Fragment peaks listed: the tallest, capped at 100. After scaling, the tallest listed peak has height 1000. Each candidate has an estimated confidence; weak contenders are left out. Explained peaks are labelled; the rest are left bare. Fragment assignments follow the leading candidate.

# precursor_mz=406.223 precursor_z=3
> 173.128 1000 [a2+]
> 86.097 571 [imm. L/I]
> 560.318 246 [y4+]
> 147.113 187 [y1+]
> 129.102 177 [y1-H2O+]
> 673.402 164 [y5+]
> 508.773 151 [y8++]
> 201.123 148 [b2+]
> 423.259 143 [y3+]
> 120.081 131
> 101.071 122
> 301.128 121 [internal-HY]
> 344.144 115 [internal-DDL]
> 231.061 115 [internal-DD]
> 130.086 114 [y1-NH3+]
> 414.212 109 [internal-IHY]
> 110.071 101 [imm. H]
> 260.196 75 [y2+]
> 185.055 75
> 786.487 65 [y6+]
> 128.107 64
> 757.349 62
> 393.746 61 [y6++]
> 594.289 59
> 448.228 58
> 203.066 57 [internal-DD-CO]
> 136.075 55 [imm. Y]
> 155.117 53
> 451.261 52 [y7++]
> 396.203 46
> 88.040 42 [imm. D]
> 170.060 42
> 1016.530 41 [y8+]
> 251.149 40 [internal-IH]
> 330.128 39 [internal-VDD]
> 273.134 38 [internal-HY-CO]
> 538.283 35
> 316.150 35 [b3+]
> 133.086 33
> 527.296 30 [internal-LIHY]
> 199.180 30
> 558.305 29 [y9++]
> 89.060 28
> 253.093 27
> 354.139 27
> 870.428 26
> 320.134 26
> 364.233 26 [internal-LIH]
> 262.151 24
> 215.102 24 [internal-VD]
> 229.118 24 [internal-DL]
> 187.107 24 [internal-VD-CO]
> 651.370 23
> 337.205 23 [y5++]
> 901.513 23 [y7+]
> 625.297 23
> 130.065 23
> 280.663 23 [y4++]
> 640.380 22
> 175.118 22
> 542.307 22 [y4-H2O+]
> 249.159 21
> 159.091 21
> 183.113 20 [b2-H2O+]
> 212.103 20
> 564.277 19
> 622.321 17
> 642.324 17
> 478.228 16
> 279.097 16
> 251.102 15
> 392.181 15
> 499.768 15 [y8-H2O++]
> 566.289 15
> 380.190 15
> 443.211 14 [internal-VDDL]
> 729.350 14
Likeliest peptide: TVDDLIHYLK
Match probability: 99%
Calculated monoisotopic mass: 1215.6499 Da | Explained intensity: 77% | Bond coverage: 9 of 9 | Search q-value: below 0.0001 | Protein: N-acetylneuraminate lyase (NEZAVI_LOCUS11825, A0A9P0HJI6) | Location: 120-129 | Protein's organism: Nezara viridula
Looks chimeric with: DHTPLLDYLK, 3+, precursor 405.55. Ions: b2+ 253.093, b3+ 354.139, y4+ 538.283, b5+ 564.277, y5+ 651.370

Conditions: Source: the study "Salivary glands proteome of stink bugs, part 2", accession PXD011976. Biological source: Nezara viridula. Sample details: material: salivary glands; sex and stage: mature female; extract: soluble protein extract, trypsin digest. Proteins were cut into peptides with trypsin. For these measurements the instrument was Q Exactive Plus.